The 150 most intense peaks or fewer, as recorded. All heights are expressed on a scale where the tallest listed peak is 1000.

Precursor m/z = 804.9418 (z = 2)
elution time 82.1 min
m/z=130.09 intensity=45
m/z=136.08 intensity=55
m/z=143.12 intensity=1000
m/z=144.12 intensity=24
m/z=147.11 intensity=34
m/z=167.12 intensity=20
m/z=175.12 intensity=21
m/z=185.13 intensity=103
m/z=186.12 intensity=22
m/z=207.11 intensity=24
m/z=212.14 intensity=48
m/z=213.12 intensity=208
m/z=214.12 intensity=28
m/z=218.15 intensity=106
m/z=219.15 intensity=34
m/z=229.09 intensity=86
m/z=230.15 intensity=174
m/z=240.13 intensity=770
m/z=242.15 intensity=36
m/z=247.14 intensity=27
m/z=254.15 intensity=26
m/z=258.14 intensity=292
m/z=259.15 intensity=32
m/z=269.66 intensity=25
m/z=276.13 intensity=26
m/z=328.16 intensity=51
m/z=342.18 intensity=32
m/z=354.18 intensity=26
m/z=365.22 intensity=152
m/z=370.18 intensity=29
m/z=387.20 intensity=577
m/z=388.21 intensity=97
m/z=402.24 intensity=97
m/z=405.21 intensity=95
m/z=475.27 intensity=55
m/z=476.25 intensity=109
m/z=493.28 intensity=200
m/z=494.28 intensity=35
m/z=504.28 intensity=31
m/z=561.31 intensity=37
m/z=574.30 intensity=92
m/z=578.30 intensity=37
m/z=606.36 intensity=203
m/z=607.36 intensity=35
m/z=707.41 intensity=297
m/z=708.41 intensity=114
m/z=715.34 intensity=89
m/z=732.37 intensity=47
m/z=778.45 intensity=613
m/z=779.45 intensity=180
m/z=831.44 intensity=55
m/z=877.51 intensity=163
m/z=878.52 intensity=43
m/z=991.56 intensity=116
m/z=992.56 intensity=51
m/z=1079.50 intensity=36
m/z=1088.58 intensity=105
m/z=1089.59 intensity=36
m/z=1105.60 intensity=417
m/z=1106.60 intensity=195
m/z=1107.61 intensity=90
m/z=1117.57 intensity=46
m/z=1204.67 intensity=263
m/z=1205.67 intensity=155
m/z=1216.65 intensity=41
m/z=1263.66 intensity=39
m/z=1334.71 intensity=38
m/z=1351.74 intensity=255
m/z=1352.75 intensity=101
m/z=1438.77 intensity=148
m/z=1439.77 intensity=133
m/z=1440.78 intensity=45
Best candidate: (+57.02)-ISFVNNVATLQFAK (80%)
Peaks accounted for:
a(1) 143.12
b(2)-H2O 240.13
y(7) 778.45
b(3)-H2O 387.20
y(10) 1105.60
y(6) 707.41
b(2) 258.14
y(11) 1204.67
y(12) 1351.74
y(5) 606.36
y(4) 493.28
y(10) isotope 1106.60
y(7) isotope 779.45
a(2) 230.15
y(8) 877.51
y(11) isotope 1205.67
y(3) 365.22
y(13) 1438.77
y(13) isotope 1439.77
y(9) 991.56
y(6) isotope 708.41
y(4)-NH3 476.25
y(2) 218.15
y(10)-NH3 1088.58
y(12) isotope 1352.75
b(3)-H2O isotope 388.21
b(3) 405.21
y(10) 2nd isotope 1107.61
b(6)-NH3 715.34
internal NN 229.09
b(7) 831.44
y(4)-H2O 475.27
y(9) isotope 992.56
internal VNN 328.16
b(6) 732.37
y(13) 2nd isotope 1440.78
y(1)-NH3 130.09
y(8) isotope 878.52
y(12)-NH3 1334.71
y(10)-NH3 isotope 1089.59
internal LQ 242.15
y(4) isotope 494.28
y(5) isotope 607.36
y(1) 147.11
internal FV-CO 219.15
b(2) isotope 259.15
b(4) 504.28
internal VN 214.12
internal FV 247.14
internal QF 276.13
a(1) isotope 144.12
internal VN-CO 186.12

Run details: In terms of species, the sample is from Mus musculus. The sample: material: soleus muscle fiber sarcoplasm, laser-microdissected; extract: tryptic digest. The protein sample was treated with trypsin for digestion. The data come from Q Exactive.